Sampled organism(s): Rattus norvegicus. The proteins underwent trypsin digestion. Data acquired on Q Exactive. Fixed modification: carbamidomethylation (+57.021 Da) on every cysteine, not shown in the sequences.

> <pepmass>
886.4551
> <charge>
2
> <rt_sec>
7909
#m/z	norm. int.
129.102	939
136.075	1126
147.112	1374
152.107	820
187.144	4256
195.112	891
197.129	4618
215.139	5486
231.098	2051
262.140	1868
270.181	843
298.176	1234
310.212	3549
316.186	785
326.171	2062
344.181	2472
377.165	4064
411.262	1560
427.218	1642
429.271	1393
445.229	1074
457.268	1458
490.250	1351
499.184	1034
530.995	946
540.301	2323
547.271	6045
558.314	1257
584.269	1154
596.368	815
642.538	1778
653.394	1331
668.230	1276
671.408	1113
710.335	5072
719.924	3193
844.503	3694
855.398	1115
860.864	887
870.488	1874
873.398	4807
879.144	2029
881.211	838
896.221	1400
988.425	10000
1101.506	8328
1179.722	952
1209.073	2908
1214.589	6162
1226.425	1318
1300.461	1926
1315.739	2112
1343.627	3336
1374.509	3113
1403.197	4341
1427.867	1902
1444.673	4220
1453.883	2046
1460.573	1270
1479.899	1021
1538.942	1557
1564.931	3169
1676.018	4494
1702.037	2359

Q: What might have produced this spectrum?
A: LTLTELIDYYGIDDK - high

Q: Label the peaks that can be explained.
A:
| m/z | ion |
|---|---|
| 147.112 | y1 |
| 262.140 | y2 |
| 377.165 | y3 |
| 490.250 | y4 |
| 547.271 | y5 |
| 710.335 | y6 |
| 873.398 | y7 |
| 988.425 | y8 |
| 1101.506 | y9 |
| 1214.589 | y10 |
| 1343.627 | y11 |
| 1444.673 | y12 |
| 215.139 | b2 |
| 429.271 | b4 |
| 558.314 | b5 |
| 129.102 | y1-H2O |
| 855.398 | y7-H2O |
| 197.129 | b2-H2O |
| 310.212 | b3-H2O |
| 411.262 | b4-H2O |
| 540.301 | b5-H2O |
| 653.394 | b6-H2O |
| 187.144 | a2 |
| 231.098 | TE internal |
| 298.176 | TLT-H2O internal |
| 316.186 | TLT internal |
| 326.171 | LTE-H2O internal |
| 344.181 | LTE internal |
| 445.229 | TLTE internal |
| 457.268 | LTEL internal |
| 499.184 | DYYG internal |
| 136.075 | Imm-Y |

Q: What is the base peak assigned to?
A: Peak m/z 988.425 -> y8: the last 8 residues (DYYGIDDK), charge 1+.

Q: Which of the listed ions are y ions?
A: y1, y2, y3, y4, y5, y6, y7, y8, y9, y10, y11 and y12.

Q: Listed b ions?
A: b2, b4 and b5.